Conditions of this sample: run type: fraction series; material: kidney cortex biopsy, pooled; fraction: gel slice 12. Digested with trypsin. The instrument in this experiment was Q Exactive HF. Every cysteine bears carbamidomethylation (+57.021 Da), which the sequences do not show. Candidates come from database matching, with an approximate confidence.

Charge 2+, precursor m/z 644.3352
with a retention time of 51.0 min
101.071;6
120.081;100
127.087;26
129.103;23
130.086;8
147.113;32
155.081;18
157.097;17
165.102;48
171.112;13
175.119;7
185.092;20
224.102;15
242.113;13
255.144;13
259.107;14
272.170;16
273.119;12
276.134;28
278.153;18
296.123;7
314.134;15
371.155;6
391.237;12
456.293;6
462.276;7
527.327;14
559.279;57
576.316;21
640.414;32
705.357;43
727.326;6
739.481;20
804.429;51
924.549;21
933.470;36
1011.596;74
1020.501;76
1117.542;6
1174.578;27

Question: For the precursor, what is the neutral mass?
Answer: 1286.656 Da, where the mass equals 2 times (m/z − 1.00728).

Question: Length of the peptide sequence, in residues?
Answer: A total of 12 residues.

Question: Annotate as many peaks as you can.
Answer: 127.09 (int. GP-CO), 129.10 (y1-H2O), 130.09 (y1-NH3), 147.11 (y1), 155.08 (int. GP), 157.10 (int. PS-CO), 171.11 (b2), 185.09 (int. PS), 224.10 (int. GPS-H2O), 242.11 (int. GPS), 278.15 (y2), 296.12 (int. PSE-H2O), 314.13 (int. PSE), 371.16 (int. GPSE), 391.24 (y3), 462.28 (y4), 559.28 (y10^2+), 576.32 (y5), 705.36 (y6), 804.43 (y7), 933.47 (y8), 1020.50 (y9), 1117.54 (y10), 1174.58 (y11)

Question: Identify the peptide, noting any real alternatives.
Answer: IGPSEVENALMK (confidence 0.99)